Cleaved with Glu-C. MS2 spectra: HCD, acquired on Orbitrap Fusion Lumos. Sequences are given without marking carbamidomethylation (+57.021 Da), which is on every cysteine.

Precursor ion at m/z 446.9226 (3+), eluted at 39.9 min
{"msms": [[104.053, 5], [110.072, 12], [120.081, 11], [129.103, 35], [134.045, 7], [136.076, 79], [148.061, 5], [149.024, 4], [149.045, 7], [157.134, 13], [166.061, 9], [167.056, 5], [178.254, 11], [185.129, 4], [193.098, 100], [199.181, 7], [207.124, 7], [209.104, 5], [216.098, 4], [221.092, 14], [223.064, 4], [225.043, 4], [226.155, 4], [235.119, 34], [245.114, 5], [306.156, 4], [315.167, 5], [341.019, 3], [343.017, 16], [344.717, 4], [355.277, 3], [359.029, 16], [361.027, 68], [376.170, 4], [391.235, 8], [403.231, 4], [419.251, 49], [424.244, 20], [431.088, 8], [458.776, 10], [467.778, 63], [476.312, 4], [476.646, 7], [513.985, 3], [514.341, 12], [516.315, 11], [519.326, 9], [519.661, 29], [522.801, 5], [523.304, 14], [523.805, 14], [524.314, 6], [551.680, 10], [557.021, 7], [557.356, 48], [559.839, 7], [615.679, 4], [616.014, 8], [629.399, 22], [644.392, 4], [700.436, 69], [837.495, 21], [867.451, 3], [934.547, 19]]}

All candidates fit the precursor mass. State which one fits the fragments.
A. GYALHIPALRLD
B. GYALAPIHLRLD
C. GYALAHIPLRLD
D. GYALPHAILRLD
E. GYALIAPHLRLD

Answer D: GYALPHAILRLD.

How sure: near certain, 99%
Ion assignments: 110.072 -> Imm-H, 134.045 -> y(1), 136.076 -> Imm-Y, 157.134 -> int(AL-CO), 185.129 -> int(AL), 193.098 -> a(2), 207.124 -> int(PH-CO), 209.104 -> int(HA), 221.092 -> b(2), 235.119 -> int(PH), 306.156 -> int(PHA), 403.231 -> y(3), 419.251 -> y(7)(2+), 458.776 -> y(8)-H2O(2+), 467.778 -> y(8)(2+), 516.315 -> y(4), 524.314 -> y(9)(2+), 559.839 -> y(10)(2+), 629.399 -> y(5), 700.436 -> y(6), 837.495 -> y(7), 934.547 -> y(8)